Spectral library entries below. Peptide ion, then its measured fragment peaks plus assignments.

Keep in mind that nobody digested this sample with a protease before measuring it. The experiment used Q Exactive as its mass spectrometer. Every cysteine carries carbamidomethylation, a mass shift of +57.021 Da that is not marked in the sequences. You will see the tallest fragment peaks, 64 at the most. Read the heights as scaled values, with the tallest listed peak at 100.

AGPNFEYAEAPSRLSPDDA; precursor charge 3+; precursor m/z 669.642
(159.077) 9
(159.092) 12
(175.119) 4
(185.092) 13 "internal PS"
(187.072) 4 "y2-H2O"
(201.087) 15 "internal AE"
(205.082) 22 "y2"
(212.103) 22 "internal PN"
(227.102) 5
(269.125) 5 "internal GPN"
(295.141) 8
(323.136) 5 "b4-NH3"
(324.167) 4
(328.114) 18 "internal PDD"
(340.162) 5 "b4"
(341.193) 4 "internal PSR"
(359.172) 5 "internal PNF"
(364.150) 4 "internal EYA"
(377.198) 8
(399.151) 5 "y4-H2O"
(415.144) 4 "internal SPDD"
(417.162) 29 "y4"
(434.712) 16
(442.209) 13
(470.204) 14 "b5-NH3"
(479.236) 18 "y9++"
(487.229) 10 "b5"
(504.194) 5 "y5"
(541.310) 17 "internal PSRLS"
(545.236) 4
(569.267) 9
(581.234) 4
(598.263) 10 "b6-H2O"
(612.346) 10
(616.272) 16 "b6"
(723.379) 4
(732.331) 19
(753.389) 31
(756.426) 21
(762.309) 9 "b7-NH3"
(771.365) 4
(779.339) 17 "b7"
(824.428) 10
(850.377) 11 "b8"
(860.409) 4 "y8"
(868.416) 50
(919.412) 5
(939.456) 36 "y9-H2O"
(957.465) 100 "y9"
(962.392) 12 "b9-NH3"
(975.484) 4
(979.420) 13 "b9"
(1010.489) 7 "y10-H2O"
(1024.513) 4
(1028.504) 14 "y10"
(1068.496) 5
(1104.532) 5
(1139.529) 16 "y11-H2O"
(1157.547) 9 "y11"
(1187.570) 4
(1302.597) 5
(1303.598) 10
(1316.624) 4
(1431.633) 4
Probability correct: 0.99

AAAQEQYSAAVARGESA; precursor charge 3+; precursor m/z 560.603
(141.102) 5
(143.082) 19 "b2"
(143.118) 9
(148.061) 10
(159.077) 8 "y2-H2O"
(169.097) 7
(169.134) 7
(177.087) 16 "y2"
(196.145) 8
(200.103) 17 "internal AQ"
(200.140) 5
(211.119) 7
(214.119) 10 "b3"
(214.155) 20
(224.140) 5
(226.156) 5
(230.114) 6 "internal SAA"
(231.145) 5
(233.093) 5
(240.098) 7 "internal QE-H2O"
(242.150) 6 "internal AAV"
(245.114) 26
(258.109) 14 "internal QE"
(297.193) 19
(329.145) 8 "internal AQE"
(342.179) 9 "b4"
(369.140) 9
(383.156) 5
(412.256) 6
(416.187) 12
(457.205) 5 "internal AQEQ"
(471.220) 13 "b5"
(488.246) 6
(501.242) 6 "y5-H2O"
(513.279) 5
(519.253) 17 "y5"
(528.242) 5
(533.214) 8
(535.033) 7
(572.279) 7 "y6-H2O"
(582.255) 5 "b6-NH3"
(584.316) 5
(590.290) 100 "y6"
(599.280) 16 "b6"
(655.355) 5
(671.349) 6 "y7-H2O"
(678.429) 16
(681.025) 5
(689.359) 90 "y7"
(742.379) 7 "y8-H2O"
(742.429) 9
(758.895) 5
(760.396) 79 "y8"
(791.925) 5
(831.363) 12 "b8-H2O"
(831.433) 48 "y9"
(847.453) 7
(849.377) 6 "b8"
(902.403) 6 "b9-H2O"
(911.487) 6
(918.465) 28 "y10"
(920.414) 8 "b9"
(1023.626) 5
(1081.531) 10 "y11"
Probability correct: 0.99

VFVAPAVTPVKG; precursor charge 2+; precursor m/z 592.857
(141.102) 6 "internal AP-CO"
(143.118) 3 "internal VA-CO"
(169.097) 12 "internal AP"
(169.134) 5 "internal PV-CO"
(171.113) 4 "internal VA"
(178.134) 3
(183.150) 2
(185.092) 2
(187.108) 3 "y2-NH3"
(197.129) 8 "internal PV"
(199.108) 2 "internal TP"
(203.103) 5
(204.134) 20 "y2"
(219.149) 78 "a2"
(223.155) 9
(226.119) 2
(240.134) 3 "internal APA"
(247.144) 100 "b2"
(251.150) 8
(268.166) 11 "internal VAP"
(273.160) 3
(298.177) 5 "internal VTP"
(300.119) 3
(301.192) 5
(303.203) 2 "y3"
(311.208) 2
(318.181) 7 "internal FVA"
(325.224) 16 "internal PVK"
(339.203) 5 "internal VAPA"
(346.213) 32 "b3"
(351.203) 6
(369.214) 11 "internal PAVT"
(384.735) 18 "y8++"
(389.254) 3 "a4"
(400.256) 48 "y4"
(417.250) 3 "b4"
(420.254) 2 "y9++"
(422.241) 4
(426.272) 5 "internal TPVK"
(438.270) 2
(440.251) 5
(462.166) 2
(466.266) 3 "internal PAVTP"
(483.293) 2 "y5-H2O"
(501.304) 20 "y5"
(537.339) 2
(550.264) 2
(565.335) 8 "internal PAVTPV"
(600.372) 6 "y6"
(618.828) 3
(636.373) 3
(671.411) 7 "y7"
(693.431) 6
(712.365) 4
(750.452) 3 "y8-H2O"
(768.462) 72 "y8"
(821.489) 3 "y9-H2O"
(839.499) 35 "y9"
(840.402) 2
(925.486) 3
(938.568) 37 "y10"
(953.485) 3
(979.523) 6
(1085.636) 4 "y11"
Probability correct: 0.99